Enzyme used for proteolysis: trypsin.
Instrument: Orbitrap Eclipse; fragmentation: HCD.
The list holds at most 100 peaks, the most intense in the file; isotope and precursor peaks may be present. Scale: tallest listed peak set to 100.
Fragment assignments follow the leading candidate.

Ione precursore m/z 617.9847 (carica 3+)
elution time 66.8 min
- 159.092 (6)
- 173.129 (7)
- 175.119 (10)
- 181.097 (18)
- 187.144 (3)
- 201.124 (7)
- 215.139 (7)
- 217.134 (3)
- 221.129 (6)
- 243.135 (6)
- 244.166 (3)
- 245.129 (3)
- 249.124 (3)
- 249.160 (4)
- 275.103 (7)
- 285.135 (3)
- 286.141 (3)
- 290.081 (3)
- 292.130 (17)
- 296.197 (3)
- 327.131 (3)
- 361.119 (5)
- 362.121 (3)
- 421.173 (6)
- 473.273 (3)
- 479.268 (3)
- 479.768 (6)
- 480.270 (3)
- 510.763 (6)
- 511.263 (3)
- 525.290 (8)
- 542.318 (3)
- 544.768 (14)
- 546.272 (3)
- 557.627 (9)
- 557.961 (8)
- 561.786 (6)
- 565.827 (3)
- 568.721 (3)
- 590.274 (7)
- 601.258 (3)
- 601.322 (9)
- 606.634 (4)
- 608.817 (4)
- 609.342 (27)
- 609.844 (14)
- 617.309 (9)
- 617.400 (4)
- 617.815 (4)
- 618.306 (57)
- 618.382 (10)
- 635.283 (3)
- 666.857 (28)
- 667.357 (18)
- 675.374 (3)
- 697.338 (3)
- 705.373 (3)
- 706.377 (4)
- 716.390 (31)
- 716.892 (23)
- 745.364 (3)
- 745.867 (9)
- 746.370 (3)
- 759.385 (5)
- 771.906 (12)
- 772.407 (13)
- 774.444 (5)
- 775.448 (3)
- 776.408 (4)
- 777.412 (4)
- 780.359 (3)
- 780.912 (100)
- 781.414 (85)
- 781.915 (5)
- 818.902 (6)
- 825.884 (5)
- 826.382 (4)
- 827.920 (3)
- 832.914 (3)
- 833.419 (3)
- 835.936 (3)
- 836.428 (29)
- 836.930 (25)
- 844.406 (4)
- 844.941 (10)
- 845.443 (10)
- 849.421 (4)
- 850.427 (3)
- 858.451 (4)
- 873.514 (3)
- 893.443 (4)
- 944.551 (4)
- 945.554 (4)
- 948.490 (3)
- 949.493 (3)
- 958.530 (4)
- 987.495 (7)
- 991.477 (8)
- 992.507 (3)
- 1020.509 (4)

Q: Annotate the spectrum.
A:
- 175.119: y1
- 542.318: y4
- 565.827: y9^2
- 609.342: y10^2
- 666.857: y11^2
- 716.390: y12^2
- 780.912: y13^2
- 844.941: y14^2
- 292.130: b2
- 421.173: b3
- 525.290: y4-NH3
- 771.906: y13-H2O^2
- 835.936: y14-H2O^2
- 836.428: y14-NH3^2
- 275.103: b2-NH3
- 221.129: int. FT-CO
- 249.124: int. FT
- 609.844: y10^2 13C
- 667.357: y11^2 13C
- 716.892: y12^2 13C
- 772.407: y13-H2O^2 13C
- 781.414: y13^2 13C
- 781.915: y13^2 13C2
- 836.930: y14-NH3^2 13C
- 845.443: y14^2 13C

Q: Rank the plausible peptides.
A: YQEVDSFTNLIPNRR, probability 99%

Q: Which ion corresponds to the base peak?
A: It is y13^2 at m/z 780.912: the last 13 residues (EVDSFTNLIPNRR), charge 2+.